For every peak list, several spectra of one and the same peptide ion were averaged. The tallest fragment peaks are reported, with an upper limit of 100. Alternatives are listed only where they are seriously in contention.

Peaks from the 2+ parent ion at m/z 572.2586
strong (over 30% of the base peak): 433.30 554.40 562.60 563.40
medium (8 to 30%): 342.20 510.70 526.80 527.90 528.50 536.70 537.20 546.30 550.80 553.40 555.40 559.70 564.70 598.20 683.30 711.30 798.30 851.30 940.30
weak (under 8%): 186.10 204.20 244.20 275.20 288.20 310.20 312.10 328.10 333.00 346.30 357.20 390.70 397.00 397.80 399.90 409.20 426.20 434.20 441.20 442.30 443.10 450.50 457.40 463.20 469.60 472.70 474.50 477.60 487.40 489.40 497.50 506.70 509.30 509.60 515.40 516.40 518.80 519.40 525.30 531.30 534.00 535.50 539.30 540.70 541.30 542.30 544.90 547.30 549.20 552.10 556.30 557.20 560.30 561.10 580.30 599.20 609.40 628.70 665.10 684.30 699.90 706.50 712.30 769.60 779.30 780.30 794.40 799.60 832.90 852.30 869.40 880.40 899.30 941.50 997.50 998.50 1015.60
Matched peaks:
parent-H2O^2+ 563.40
y5 433.30
b5 598.20
y6 546.30
y7 683.30
b6 711.30
b9 940.30
y7^2+ 342.20
b8-H2O 851.30
b7 or y8 798.30
b5 13C 599.20
y7 13C 684.30
b10 997.50
b6 13C 712.30
y6 13C 547.30
b8 869.40
y5 13C 434.20
y3 275.20
y2 204.20
b8-H2O 13C 852.30
Interpretation: C(pyrocam)TTDHISAAGK (0.99)
Calculated monoisotopic mass: 1142.5026 Da
Explained intensity: 42%
Cleavages seen: 6 of 10
Protein: Aconitase-ribosomal protein bL21m fusion protein (aco2, Q9P7D4)
Residues: 604-614
Species: Schizosaccharomyces pombe
Order not fixed by the main ion series: C1-D4, S7-A8

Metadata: The analysed material came from Schizosaccharomyces pombe. MS/MS fragmentation: CID. The fragment scans are low resolution (about ±0.5 m/z).